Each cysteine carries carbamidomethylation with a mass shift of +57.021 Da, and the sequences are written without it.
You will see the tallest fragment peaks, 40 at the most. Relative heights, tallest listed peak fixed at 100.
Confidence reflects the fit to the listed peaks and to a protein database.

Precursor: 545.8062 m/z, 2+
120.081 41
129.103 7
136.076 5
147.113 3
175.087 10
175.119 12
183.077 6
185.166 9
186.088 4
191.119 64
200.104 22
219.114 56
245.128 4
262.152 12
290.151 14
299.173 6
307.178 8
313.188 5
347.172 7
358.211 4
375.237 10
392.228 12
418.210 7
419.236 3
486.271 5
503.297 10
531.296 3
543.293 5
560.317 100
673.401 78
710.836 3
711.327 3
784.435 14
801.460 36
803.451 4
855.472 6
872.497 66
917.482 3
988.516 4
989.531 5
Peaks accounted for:
175.119: y1 +R
262.152: y2 +S
375.237: y3 +L
503.297: y4 +Q
560.317: y5 +G
673.401: y6 +L
801.460: y7 +Q
872.497: y8 +A
219.114: b2 +AF
290.151: b3 +A
418.210: b4 +Q
531.296: b5 +L
245.128: y2-17
358.211: y3-17
486.271: y4-17
543.293: y5-17
784.435: y7-17
392.228: y7-18^2
855.472: y8-17
191.119: a2
186.088: internal GQ
200.104: internal AQ
299.173: internal QLG
313.188: internal AQL
347.172: internal FAQ
120.081: F immonium
Likeliest peptide: AFAQLGQLSR
Confidence: confident
Not ruled out: nothing close
PTMs: none; Elemental formula: C48H79N15O14; Explained intensity: 89%; Protein's organism: Homo sapiens; Stretches of unproven order: A1-F2

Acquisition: In terms of species, the sample is from Homo sapiens. Fragmentation technique: HCD.